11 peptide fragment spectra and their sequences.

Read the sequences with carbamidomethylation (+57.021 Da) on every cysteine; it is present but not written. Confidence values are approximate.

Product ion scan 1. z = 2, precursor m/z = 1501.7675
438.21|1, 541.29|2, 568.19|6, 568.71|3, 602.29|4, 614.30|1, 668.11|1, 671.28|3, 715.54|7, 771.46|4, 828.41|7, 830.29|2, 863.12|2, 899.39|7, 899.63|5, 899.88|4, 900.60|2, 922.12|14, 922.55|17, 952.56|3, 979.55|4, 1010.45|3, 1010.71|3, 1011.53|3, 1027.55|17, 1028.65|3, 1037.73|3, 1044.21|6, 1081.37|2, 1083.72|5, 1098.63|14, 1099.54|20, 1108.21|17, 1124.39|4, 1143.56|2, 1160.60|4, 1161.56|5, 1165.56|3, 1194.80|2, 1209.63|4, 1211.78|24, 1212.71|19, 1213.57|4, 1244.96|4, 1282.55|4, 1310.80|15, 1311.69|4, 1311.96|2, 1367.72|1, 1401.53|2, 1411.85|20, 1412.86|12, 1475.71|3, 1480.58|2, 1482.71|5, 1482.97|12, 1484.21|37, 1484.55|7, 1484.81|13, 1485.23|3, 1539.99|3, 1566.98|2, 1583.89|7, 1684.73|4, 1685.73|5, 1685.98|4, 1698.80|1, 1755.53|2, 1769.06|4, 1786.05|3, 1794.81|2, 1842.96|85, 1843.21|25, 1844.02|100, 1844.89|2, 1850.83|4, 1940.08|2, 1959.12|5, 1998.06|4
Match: EVASQASDEAGDGTTTATVLAQAIIREGIK
P(correct): 99%
Chemical formula: C125H212N36O49; Calculated mass: 3001.5204 Da; Observed mass: 3001.520 Da
Assignments: 602.29 (y5), 715.54 (y6), 828.41 (y7), 899.63 (y8), 1027.55 (y9), 1098.63 (y10), 1211.78 (y11), 1310.80 (y12), 1411.85 (y13), 1482.97 (y14), 1583.89 (y15), 1786.05 (y17), 1842.96 (y18), 922.12 (y18 2+), 979.55 (y19 2+), 1108.21 (y22 2+), 1165.56 (y23 2+), 1160.60 (b12), 1010.71 (y9-NH3), 1566.98 (y15-NH3), 1769.06 (y17-NH3), 1940.08 (y19-H2O), 1998.06 (y20-NH3), 568.19 (b6-H2O), 771.46 (b8-NH3), 1143.56 (b12-NH3), 1401.53 (b15-H2O), 1099.54 (y22-H2O 2+ or y22-NH3 2+), 1028.65 (y9 iso1), 1212.71 (y11 iso1), 1311.69 (y12 iso1), 1412.86 (y13 iso1)

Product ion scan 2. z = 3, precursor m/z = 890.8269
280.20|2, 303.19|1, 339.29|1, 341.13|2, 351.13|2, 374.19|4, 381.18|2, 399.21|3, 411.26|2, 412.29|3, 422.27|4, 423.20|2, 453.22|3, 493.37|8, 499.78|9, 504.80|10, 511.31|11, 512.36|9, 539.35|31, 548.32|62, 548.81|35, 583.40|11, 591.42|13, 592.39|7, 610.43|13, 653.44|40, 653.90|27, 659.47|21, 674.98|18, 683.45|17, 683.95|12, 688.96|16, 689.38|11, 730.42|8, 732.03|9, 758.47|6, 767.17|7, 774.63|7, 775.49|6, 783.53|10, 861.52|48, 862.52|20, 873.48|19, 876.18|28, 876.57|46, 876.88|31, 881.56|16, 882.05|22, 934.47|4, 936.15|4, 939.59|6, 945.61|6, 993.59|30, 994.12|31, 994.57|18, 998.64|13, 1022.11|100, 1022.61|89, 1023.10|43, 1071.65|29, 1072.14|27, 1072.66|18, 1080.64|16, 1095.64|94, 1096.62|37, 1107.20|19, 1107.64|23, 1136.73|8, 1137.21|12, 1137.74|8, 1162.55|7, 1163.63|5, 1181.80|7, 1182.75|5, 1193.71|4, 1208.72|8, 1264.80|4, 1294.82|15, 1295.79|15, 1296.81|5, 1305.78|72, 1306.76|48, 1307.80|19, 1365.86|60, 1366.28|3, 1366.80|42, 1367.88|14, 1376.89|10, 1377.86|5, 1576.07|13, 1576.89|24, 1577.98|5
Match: TPSLLALSRQNLAPLPHSDATIAGAR
P(correct): 99%
Chemical formula: C116H196N36O36; Calculated mass: 2669.4613 Da; Observed mass: 2669.459 Da
Assignments: 303.19 (y3), 374.19 (y4), 659.47 (y7), 774.63 (y8), 861.52 (y9), 998.64 (y10), 499.78 (y10 2+), 1095.64 (y11), 548.32 (y11 2+), 1208.72 (y12), 1305.78 (y13), 653.44 (y13 2+), 1376.89 (y14), 688.96 (y14 2+), 1136.73 (y22 2+), 758.47 (y22 3+), 399.21 (b4), 583.40 (b6), 783.53 (b8), 939.59 (b9), 1181.80 (b11), 591.42 (b11 2+), 1294.82 (b12), 1365.86 (b13), 683.45 (b13 2+), 732.03 (b14 2+), 1576.07 (b15), 381.18 (b4-H2O), 862.52 (y9 iso1), 1096.62 (y11 iso1), 1182.75 (b11 iso1), 1295.79 (b12 iso1), 1306.76 (y13 iso1), 1377.86 (y14 iso1)

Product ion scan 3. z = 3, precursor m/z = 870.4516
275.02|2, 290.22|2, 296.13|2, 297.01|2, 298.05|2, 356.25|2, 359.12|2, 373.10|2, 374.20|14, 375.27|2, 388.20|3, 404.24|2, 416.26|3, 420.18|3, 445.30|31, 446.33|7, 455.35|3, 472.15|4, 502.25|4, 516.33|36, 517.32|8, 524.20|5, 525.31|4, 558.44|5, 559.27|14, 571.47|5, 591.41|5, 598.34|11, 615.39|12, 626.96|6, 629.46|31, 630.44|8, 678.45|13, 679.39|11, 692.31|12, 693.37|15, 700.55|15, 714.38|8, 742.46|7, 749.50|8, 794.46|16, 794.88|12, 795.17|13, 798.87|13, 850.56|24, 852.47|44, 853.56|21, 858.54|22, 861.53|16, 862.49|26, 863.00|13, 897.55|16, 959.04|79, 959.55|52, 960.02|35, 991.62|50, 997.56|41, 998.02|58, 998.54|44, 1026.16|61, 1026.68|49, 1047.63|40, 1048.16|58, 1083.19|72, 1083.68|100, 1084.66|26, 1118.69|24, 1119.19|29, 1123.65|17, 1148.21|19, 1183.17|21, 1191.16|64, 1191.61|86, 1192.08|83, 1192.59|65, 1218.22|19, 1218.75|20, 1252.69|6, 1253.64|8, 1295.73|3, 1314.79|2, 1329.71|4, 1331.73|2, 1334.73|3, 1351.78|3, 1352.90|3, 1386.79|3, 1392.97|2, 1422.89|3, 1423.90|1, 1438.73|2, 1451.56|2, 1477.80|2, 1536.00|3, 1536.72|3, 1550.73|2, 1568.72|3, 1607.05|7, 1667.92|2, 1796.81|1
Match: DAEGGEPAGILIATGSEVELALAAQAR
P(correct): 90%
Chemical formula: C111H185N31O41; Calculated mass: 2608.3344 Da; Observed mass: 2608.333 Da
Assignments: 374.20 (y3), 445.30 (y4), 516.33 (y5), 629.46 (y6), 700.55 (y7), 1314.79 (y13), 1026.16 (y21 2+), 373.10 (b4), 559.27 (b6), 897.55 (b10), 1123.65 (b12), 1295.73 (b14), 1568.72 (b17), 1667.92 (b18), 1796.81 (b19), 1047.63 (b22 2+), 1083.19 (b23 2+), 1118.69 (b24 2+), 1218.22 (b26 2+), 1334.73 (b15-H2O), 375.27 (y3 iso1), 446.33 (y4 iso1), 517.32 (y5 iso1), 630.44 (y6 iso1)

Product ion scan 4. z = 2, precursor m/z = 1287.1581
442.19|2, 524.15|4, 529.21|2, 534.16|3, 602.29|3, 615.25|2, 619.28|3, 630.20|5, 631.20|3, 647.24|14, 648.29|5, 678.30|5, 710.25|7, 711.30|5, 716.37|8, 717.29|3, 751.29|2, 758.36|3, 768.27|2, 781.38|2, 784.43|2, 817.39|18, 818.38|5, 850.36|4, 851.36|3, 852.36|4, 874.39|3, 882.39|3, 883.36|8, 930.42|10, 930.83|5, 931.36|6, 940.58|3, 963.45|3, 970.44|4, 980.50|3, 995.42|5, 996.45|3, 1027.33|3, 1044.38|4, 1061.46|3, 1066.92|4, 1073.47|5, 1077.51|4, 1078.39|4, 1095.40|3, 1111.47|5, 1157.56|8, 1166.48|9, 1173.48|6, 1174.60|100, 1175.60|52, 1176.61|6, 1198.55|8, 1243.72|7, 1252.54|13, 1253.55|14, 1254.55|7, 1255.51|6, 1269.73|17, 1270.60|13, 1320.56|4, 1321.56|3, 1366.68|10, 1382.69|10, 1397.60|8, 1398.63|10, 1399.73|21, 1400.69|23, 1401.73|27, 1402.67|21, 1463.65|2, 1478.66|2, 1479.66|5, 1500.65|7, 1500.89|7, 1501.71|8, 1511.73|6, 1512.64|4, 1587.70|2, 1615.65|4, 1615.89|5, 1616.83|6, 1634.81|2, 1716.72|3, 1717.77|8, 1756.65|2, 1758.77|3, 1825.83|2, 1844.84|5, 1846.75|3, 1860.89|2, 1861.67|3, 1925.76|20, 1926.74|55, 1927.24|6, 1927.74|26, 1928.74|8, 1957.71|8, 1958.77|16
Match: IELSSAQQTDVNLPFITADQTGPK
P(correct): 99%
Chemical formula: C112H181N29O40; Calculated mass: 2572.3021 Da; Observed mass: 2572.302 Da
Assignments: 716.37 (y7), 817.39 (y8), 930.42 (y9), 1077.51 (y10), 1174.60 (y11), 1401.73 (y13), 1500.89 (y14), 1844.84 (y17), 1166.48 (y22 2+), 1073.47 (b10), 1399.73 (b13), 940.58 (b9-H2O), 1382.69 (b13-NH3), 1478.66 (b14-H2O), 1479.66 (b14-NH3), 1269.73 (y12-H2O or b12-NH3), 717.29 (y7 iso1), 818.38 (y8 iso1), 1175.60 (y11 iso1), 1400.69 (b13 iso1), 1402.67 (y13 iso1)

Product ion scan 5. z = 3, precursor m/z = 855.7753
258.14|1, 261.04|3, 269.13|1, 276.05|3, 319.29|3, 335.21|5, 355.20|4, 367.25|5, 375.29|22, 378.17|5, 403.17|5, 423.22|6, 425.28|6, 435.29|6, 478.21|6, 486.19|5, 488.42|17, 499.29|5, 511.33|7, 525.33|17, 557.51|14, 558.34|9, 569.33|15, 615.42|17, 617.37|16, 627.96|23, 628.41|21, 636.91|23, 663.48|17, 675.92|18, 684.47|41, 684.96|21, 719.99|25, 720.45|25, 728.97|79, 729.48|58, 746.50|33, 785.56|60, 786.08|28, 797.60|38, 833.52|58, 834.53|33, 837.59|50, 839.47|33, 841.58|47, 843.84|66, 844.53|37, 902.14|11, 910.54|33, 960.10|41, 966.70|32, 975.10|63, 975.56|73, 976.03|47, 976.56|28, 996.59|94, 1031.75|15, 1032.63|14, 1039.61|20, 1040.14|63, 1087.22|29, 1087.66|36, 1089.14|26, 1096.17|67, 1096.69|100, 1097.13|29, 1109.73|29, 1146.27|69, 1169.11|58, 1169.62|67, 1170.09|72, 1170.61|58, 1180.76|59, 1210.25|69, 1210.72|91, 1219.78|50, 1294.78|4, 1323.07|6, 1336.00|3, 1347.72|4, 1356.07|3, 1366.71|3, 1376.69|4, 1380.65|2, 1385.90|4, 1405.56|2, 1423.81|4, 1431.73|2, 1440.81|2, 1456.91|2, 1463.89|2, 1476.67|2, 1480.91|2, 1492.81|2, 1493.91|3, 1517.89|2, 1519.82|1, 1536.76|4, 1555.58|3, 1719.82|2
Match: MNARVEELLDTIAIYSEELVEK
P(correct): 99%
Chemical formula: C112H185N27O39S; Calculated mass: 2564.3044 Da; Observed mass: 2564.304 Da
Assignments: 276.05 (y2), 375.29 (y3), 488.42 (y4), 617.37 (y5), 746.50 (y6), 833.52 (y7), 996.59 (y8), 1109.73 (y9), 1180.76 (y10), 636.91 (b11 2+), 1385.90 (b12), 1456.91 (b13), 728.97 (b13 2+), 785.56 (b14 2+), 910.54 (b16 2+), 975.10 (b17 2+), 1096.17 (b19 2+), 1210.25 (b21 2+), 627.96 (b11-H2O 2+), 719.99 (b13-H2O 2+), 1087.22 (b19-H2O 2+), 684.47 (b12-H2O 2+ or b6-NH3), 1039.61 (b18 2+ or b9-NH3), 834.53 (y7 iso1)

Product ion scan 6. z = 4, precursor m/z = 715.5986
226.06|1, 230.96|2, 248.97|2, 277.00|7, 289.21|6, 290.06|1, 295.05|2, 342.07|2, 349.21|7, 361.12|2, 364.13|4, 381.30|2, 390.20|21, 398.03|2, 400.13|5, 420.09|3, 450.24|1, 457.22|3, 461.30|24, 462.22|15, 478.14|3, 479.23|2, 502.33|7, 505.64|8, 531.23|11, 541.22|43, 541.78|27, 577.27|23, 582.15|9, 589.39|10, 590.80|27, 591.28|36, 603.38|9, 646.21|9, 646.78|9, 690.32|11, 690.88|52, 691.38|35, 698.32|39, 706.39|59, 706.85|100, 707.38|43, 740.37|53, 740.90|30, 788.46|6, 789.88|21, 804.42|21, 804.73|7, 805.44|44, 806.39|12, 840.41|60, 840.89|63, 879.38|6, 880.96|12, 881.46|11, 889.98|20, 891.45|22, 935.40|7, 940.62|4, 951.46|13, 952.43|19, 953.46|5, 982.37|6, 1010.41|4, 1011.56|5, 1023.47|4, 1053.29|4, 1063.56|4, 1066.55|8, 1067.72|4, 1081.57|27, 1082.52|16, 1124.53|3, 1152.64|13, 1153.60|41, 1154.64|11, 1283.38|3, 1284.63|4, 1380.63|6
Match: TAEDYLGETVTEAVVTVPAYFNDAQR
P(correct): 90%
Chemical formula: C126H191N31O45; Calculated mass: 2858.3610 Da; Observed mass: 2858.365 Da
Assignments: 603.38 (y5), 457.22 (y7 2+), 1081.57 (y9), 541.22 (y9 2+), 891.45 (y16 2+), 940.62 (y17 2+), 879.38 (b8), 690.88 (b13 2+), 789.88 (b15 2+), 889.98 (b17 2+), 1063.56 (y9-H2O), 880.96 (b17-H2O 2+), 952.43 (a9), 590.80 (y10 2+ or b11 2+), 740.37 (y13 2+ or b14 2+), 840.41 (y15 2+ or b16 2+), 1082.52 (y9 iso1)

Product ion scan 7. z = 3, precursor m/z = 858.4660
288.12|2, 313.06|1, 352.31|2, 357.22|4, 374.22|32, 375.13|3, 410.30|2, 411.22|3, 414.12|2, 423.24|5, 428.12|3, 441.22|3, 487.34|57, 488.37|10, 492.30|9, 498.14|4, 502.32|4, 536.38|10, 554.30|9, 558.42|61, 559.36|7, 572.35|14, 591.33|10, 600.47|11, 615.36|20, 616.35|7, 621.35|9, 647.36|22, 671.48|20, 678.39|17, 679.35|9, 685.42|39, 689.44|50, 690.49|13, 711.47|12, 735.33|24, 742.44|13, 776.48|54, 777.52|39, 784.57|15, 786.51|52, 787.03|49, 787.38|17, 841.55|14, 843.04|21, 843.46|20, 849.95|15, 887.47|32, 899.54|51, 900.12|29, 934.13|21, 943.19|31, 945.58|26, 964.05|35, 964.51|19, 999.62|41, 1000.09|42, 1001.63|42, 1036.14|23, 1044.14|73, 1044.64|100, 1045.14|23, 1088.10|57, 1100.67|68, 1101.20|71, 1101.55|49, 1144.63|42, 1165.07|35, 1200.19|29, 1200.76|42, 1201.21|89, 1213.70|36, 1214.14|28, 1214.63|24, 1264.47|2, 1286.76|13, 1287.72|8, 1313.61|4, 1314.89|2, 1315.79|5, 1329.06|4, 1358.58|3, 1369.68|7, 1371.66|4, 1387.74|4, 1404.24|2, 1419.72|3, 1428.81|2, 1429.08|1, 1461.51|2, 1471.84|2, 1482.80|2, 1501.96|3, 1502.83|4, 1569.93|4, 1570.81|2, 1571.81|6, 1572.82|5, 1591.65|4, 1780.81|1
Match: ELDTLLSTGEQVTIALLSMALQAR
P(correct): 90%
Chemical formula: C111H193N29O38S; Calculated mass: 2572.3782 Da; Observed mass: 2572.376 Da
Assignments: 374.22 (y3), 487.34 (y4), 558.42 (y5), 689.44 (y6), 776.48 (y7), 1001.63 (y19 2+), 572.35 (b5), 685.42 (b6), 1286.76 (b12), 1387.74 (b13), 1571.81 (b15), 786.51 (b15 2+), 843.04 (b16 2+), 899.54 (b17 2+), 943.19 (b18 2+), 1044.14 (b20 2+), 1100.67 (b21 2+), 1165.07 (b22 2+), 1200.19 (b23 2+), 357.22 (y3-NH3), 671.48 (y6-H2O), 441.22 (b4-H2O), 554.30 (b5-H2O), 1369.68 (b13-H2O), 1482.80 (b14-H2O), 934.13 (b18-H2O 2+), 999.62 (b19-H2O 2+), 375.13 (y3 iso1), 488.37 (y4 iso1), 559.36 (y5 iso1), 690.49 (y6 iso1), 1572.82 (b15 iso1)

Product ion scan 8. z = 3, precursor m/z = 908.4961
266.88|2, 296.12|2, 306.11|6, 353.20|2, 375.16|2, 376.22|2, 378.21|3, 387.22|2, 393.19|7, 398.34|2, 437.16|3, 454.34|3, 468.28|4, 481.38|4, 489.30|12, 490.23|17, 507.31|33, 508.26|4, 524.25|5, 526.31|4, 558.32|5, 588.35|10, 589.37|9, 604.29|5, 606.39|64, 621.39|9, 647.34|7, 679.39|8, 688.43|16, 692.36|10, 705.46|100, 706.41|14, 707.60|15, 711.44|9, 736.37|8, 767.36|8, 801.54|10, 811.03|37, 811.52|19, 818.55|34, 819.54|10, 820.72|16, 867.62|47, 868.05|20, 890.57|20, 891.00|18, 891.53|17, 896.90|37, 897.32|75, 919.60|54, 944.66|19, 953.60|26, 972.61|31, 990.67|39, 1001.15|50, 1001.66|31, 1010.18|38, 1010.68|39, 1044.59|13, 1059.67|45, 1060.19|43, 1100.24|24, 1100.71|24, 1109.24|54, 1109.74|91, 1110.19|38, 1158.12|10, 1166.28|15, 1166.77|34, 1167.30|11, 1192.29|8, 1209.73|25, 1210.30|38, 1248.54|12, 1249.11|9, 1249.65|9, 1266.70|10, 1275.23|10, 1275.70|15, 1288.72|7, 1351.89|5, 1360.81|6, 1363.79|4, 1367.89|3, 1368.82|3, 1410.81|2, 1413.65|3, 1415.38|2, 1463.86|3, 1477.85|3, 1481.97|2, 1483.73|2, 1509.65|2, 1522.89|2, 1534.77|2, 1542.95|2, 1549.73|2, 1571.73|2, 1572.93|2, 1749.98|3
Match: GGRPLLIIAEDVEGEALATLVVNSMR
P(correct): 99%
Chemical formula: C118H203N33O38S; Calculated mass: 2722.4688 Da; Observed mass: 2722.466 Da
Assignments: 306.11 (y2), 393.19 (y3), 507.31 (y4), 606.39 (y5), 705.46 (y6), 818.55 (y7), 919.60 (y8), 990.67 (y9), 1360.81 (y13), 481.38 (b5), 707.60 (b7), 820.72 (b8), 1363.79 (b13), 811.03 (b16 2+), 867.62 (b17 2+), 953.60 (b19 2+), 1010.18 (b20 2+), 1059.67 (b21 2+), 1109.24 (b22 2+), 1166.28 (b23 2+), 1209.73 (b24 2+), 1275.23 (b25 2+), 375.16 (y3-H2O), 489.30 (y4-H2O), 490.23 (y4-NH3), 588.35 (y5-H2O), 688.43 (y6-NH3), 801.54 (y7-NH3), 972.61 (y9-H2O), 944.66 (b19-H2O 2+), 1001.15 (b20-H2O 2+), 1100.24 (b22-H2O 2+), 508.26 (y4 iso1), 706.41 (y6 iso1), 819.54 (y7 iso1)

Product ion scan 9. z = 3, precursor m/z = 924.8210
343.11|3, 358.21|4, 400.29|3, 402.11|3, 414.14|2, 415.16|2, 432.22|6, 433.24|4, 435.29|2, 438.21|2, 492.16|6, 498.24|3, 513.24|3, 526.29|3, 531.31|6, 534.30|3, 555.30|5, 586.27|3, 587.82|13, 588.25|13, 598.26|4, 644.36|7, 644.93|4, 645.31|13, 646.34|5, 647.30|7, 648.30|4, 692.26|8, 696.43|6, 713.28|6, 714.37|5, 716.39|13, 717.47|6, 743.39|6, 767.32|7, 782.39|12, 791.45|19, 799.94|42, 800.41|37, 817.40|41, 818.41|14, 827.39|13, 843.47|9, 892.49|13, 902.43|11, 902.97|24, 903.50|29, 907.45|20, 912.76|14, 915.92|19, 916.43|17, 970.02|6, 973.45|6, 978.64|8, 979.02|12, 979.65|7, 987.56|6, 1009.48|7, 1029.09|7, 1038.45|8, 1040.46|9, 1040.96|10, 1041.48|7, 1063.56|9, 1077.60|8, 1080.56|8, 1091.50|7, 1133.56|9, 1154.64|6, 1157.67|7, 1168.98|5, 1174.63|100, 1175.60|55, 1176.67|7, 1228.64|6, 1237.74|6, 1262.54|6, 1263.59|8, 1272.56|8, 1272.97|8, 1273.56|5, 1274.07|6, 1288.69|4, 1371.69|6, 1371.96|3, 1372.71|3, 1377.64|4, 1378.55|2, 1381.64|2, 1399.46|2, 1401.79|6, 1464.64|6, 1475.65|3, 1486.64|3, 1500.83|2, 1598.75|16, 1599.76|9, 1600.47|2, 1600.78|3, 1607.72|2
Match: AKIELSSAQQTDVNLPFITADQTGPK
P(correct): 90%
Chemical formula: C121H198N32O42; Calculated mass: 2771.4341 Da; Observed mass: 2771.441 Da
Assignments: 645.31 (y6), 716.39 (y7), 817.40 (y8), 1077.60 (y10), 1174.63 (y11), 587.82 (y11 2+), 644.36 (y12 2+), 1401.79 (y13), 1500.83 (y14), 555.30 (b5), 800.41 (b8), 1272.56 (b12), 1371.69 (b13), 743.39 (b14 2+), 799.94 (b15 2+), 979.02 (b18 2+), 1029.09 (b19 2+), 513.24 (y5-NH3), 782.39 (b8-H2O), 1598.75 (b15 or y15-NH3), 646.34 (y6 iso1), 717.47 (y7 iso1), 818.41 (y8 iso1), 1175.60 (y11 iso1)

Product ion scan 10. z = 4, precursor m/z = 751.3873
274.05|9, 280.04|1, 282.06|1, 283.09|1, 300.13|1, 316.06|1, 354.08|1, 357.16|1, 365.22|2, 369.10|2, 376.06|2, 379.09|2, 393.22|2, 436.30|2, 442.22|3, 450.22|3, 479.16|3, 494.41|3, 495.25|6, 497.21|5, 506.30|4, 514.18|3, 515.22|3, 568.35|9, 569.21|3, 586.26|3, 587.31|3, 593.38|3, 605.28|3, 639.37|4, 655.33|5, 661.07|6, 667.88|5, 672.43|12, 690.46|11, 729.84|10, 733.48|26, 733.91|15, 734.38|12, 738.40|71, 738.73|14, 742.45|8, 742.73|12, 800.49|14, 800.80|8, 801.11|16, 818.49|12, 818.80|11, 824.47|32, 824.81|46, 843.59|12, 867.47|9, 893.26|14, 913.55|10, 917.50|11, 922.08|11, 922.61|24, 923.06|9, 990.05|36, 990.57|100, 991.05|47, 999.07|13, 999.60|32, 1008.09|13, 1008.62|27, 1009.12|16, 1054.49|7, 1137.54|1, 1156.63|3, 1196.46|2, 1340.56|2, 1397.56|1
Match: EVASQASDEAGDGTTTATVLAQAIIREGIK
P(correct): 90%
Chemical formula: C125H212N36O49; Calculated mass: 3001.5204 Da; Observed mass: 3001.520 Da
Assignments: 922.08 (y18 2+), 1008.09 (y20 2+), 672.43 (y20 3+), 586.26 (b6), 917.50 (b9), 999.07 (y20-H2O 2+), 1156.63 (y23-H2O 2+), 369.10 (b4-H2O), 497.21 (b5-H2O), 568.35 (b6-H2O), 655.33 (b7-H2O)

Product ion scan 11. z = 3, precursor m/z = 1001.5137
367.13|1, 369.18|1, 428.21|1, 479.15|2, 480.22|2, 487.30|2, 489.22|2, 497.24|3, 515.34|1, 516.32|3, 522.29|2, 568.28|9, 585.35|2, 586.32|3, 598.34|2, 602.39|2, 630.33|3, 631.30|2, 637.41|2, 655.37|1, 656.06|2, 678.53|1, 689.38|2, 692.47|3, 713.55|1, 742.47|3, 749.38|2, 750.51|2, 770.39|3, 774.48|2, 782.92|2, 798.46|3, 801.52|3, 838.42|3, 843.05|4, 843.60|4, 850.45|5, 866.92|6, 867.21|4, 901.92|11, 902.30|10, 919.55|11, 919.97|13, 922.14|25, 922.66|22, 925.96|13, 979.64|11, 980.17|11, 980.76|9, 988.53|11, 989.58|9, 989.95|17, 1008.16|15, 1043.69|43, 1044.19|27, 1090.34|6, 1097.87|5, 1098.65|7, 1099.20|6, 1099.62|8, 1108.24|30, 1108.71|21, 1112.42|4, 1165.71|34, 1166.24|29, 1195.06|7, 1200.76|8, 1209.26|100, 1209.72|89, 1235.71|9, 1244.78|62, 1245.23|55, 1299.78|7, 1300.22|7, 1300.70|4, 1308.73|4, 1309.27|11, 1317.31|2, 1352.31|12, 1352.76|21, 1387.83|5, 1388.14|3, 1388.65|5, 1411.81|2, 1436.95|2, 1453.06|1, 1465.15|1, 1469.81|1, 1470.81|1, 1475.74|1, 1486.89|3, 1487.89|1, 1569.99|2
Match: EVASQASDEAGDGTTTATVLAQAIIREGIK
P(correct): 99%
Chemical formula: C125H212N36O49; Calculated mass: 3001.5204 Da; Observed mass: 3001.519 Da
Assignments: 602.39 (y5), 1098.65 (y10), 843.05 (y16 2+), 922.14 (y18 2+), 1008.16 (y20 2+), 1043.69 (y21 2+), 1108.24 (y22 2+), 1165.71 (y23 2+), 1209.26 (y24 2+), 1244.78 (y25 2+), 1308.73 (y26 2+), 1352.31 (y27 2+), 901.92 (y27 3+), 1387.83 (y28 2+), 586.32 (b6), 585.35 (y5-NH3), 1099.20 (y22-H2O 2+), 1235.71 (y25-H2O 2+), 1299.78 (y26-H2O 2+), 497.24 (b5-H2O), 568.28 (b6-H2O), 770.39 (b8-H2O), 979.64 (y19 2+ or b21-H2O 2+), 988.53 (b10 or b21 2+)

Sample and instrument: Taxon: Acidithiobacillus caldus. The digest was prepared with trypsin. Instrument of acquisition: LTQ Orbitrap Elite. Expect fragment mass errors of up to 0.5 m/z.